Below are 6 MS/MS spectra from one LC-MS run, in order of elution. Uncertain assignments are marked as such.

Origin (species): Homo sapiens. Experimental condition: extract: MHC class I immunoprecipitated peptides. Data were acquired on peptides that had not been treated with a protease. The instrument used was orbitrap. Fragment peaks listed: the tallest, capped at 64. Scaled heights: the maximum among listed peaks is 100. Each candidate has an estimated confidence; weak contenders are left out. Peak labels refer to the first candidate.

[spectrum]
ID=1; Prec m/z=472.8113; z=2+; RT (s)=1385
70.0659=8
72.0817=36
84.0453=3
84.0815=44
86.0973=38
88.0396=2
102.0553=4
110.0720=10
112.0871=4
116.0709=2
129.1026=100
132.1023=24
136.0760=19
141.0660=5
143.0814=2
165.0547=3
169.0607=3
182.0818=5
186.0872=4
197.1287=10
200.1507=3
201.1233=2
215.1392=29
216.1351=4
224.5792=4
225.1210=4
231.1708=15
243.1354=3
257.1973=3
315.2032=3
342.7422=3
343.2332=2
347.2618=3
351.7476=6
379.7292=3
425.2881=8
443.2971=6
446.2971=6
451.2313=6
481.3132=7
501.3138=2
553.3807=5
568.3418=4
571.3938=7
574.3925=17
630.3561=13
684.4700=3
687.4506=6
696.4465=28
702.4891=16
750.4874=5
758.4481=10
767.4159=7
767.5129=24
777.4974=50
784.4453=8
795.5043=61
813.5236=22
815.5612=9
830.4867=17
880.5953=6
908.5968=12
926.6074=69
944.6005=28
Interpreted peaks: y1 +L = 132.10, y2 +V = 231.17, y4 +SK = 446.30, y5 +K = 574.39, y6 +K = 702.49, y6++ = 351.75, b2 +EL = 243.14, b7 = 813.52, y6-H2O = 684.47, y6-H2O++ = 342.74, b2-H2O = 225.12, b4-H2O = 481.31, b5-H2O = 568.34, b6-H2O = 696.45, b7-H2O = 795.50, a1 = 102.06, a2 = 215.14, a3 = 343.23, internal SKV = 315.20, internal KSKV = 443.30, Imm-V = 72.08, Imm-E-H2O = 84.05, Imm-K-NH3 = 84.08, Imm-L/I = 86.10
Best candidate: ELKKSKVL - confident, 98%
Backbone bonds with an ion: 5 of 7 | Taxon: Homo sapiens | Measured neutral mass: 943.608 Da

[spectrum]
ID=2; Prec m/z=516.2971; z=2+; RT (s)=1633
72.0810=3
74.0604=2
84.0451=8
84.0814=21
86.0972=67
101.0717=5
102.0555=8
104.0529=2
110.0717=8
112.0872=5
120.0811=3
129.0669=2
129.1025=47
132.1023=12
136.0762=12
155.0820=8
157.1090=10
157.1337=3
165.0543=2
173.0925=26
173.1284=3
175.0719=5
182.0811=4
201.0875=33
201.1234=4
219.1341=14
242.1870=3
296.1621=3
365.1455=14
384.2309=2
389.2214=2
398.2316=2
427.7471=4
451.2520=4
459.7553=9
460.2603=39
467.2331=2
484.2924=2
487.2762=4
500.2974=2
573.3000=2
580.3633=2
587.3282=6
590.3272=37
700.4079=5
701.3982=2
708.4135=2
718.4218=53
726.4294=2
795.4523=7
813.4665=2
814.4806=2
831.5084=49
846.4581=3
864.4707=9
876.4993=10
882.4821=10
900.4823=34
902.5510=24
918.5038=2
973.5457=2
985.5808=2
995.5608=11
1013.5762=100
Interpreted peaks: y1 +L = 132.10, y2 +S = 219.13, y5 +RQS = 590.33, y6 +K = 718.42, y7 +L = 831.51, y8 +A = 902.55, b2 +EA = 201.09, b6 = 726.43, b7 +S = 813.47, b8 +S = 900.48, y2-H2O = 201.12, y5-NH3 = 573.30, y6-H2O = 700.41, y6-NH3 = 701.40, y7-NH3 = 814.48, b3-H2O = 296.16, b5-H2O = 580.36, b6-H2O = 708.41, b7-H2O = 795.45, b7-H2O++ = 398.23, b8-H2O = 882.48, a1 = 102.06, a2 = 173.09, internal SS = 175.07, internal LK = 242.19, internal KRQS = 500.30, Imm-E-H2O = 84.05, Imm-K-NH3 = 84.08, Imm-L/I = 86.10, Imm-Q = 101.07, Imm-R-NH3 = 112.09
Best candidate: EALKRQSSL - confident, 99%
Backbone bonds with an ion: 7 of 8 | Taxon: Homo sapiens | Measured neutral mass: 1030.580 Da

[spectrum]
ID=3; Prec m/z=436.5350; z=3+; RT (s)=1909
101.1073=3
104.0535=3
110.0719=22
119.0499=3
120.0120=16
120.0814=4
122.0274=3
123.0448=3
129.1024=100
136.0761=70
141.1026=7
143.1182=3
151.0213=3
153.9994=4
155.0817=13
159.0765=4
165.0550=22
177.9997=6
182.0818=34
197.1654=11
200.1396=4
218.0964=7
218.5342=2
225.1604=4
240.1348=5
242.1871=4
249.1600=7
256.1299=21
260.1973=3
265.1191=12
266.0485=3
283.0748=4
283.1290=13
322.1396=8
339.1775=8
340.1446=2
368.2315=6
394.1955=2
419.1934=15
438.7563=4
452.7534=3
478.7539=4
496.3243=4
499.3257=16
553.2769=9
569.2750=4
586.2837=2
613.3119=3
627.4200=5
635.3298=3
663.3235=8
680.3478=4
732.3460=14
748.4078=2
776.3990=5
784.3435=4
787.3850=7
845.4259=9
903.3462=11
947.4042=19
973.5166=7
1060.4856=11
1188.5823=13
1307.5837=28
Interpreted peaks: no assignments
Best candidate: not identified
Measured neutral mass: 1306.583 Da

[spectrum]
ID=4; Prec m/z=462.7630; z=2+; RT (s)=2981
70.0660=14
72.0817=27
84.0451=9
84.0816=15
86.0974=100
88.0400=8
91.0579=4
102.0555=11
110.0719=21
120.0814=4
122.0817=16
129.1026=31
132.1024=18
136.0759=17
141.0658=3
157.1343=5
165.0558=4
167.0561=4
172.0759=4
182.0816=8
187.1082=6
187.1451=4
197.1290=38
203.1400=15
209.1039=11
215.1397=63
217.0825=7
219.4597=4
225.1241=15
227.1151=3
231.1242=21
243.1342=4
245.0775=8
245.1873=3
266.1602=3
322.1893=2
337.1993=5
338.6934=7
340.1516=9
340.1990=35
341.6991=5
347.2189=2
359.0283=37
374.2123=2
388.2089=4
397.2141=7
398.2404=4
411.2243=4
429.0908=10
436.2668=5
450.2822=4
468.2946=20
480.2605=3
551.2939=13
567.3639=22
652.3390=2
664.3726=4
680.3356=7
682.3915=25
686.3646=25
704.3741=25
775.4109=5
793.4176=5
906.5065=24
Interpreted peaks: y1 +L = 132.10, y2 +A = 203.14, y3 +H = 340.20, y4 +K = 468.29, y5 +V = 567.36, y6 +D = 682.39, y6++ = 341.70, y7++ +L = 398.24, b2 +EL = 243.13, b7 = 793.42, b7++ = 397.21, y3-H2O = 322.19, y4-H2O = 450.28, b2-H2O = 225.12, b3-H2O = 340.15, b6-H2O = 704.37, b7-H2O = 775.41, b7-H2O++ = 388.21, a1 = 102.06, a2 = 215.14, internal HA = 209.10, internal KH = 266.16, internal KHA = 337.20, internal VKHA = 436.27, internal DVKH = 480.26, Imm-V = 72.08, Imm-E-H2O = 84.05, Imm-K-NH3 = 84.08, Imm-L/I = 86.10, Imm-D = 88.04, Imm-H = 110.07
Best candidate: ELDVKHAL - confident, 99%
Backbone bonds with an ion: 7 of 7 | Taxon: Homo sapiens | Measured neutral mass: 923.511 Da

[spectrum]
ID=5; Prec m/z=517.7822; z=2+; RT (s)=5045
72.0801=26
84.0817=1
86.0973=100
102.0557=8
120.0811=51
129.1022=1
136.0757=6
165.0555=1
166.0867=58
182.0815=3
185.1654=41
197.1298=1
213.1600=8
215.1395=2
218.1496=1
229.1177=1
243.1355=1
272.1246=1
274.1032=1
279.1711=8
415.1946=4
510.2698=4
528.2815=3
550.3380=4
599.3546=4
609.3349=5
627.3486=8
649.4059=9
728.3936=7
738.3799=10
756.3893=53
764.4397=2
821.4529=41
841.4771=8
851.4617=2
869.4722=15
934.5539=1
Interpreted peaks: y1 +F = 166.09, y2 +L = 279.17, b3 +EER = 415.19, b4 +I = 528.28, b5 +V = 627.35, b6 +E = 756.39, b7 +L = 869.47, b4-H2O = 510.27, b5-H2O = 609.33, b6-H2O = 738.38, b7-H2O = 851.46, a1 = 102.06, a5 = 599.35, a6 = 728.39, a7 = 841.48, internal IV-CO = 185.17, internal IV = 213.16, internal EL-CO = 215.14, internal VE = 229.12, internal EL = 243.14, Imm-V = 72.08, Imm-L/I = 86.10, Imm-F = 120.08
Best candidate: EERIVELF - fairly confident, 95%
Backbone bonds with an ion: 5 of 7 | Taxon: Homo sapiens | Measured neutral mass: 1033.550 Da

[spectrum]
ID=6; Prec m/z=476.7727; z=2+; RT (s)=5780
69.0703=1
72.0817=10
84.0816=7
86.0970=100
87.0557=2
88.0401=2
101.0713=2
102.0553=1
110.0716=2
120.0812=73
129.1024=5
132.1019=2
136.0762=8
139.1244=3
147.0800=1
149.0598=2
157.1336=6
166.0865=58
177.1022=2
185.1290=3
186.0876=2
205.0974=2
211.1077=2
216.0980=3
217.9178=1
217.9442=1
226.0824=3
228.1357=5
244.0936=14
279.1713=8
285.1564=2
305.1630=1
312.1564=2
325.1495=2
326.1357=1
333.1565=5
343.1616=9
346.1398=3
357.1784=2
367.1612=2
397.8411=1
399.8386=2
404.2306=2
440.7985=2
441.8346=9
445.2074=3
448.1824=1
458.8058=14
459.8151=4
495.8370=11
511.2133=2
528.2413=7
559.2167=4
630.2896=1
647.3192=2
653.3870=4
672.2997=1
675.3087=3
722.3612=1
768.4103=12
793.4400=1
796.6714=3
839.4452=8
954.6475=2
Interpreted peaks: no assignments
Best candidate: unidentified
Measured neutral mass: 951.531 Da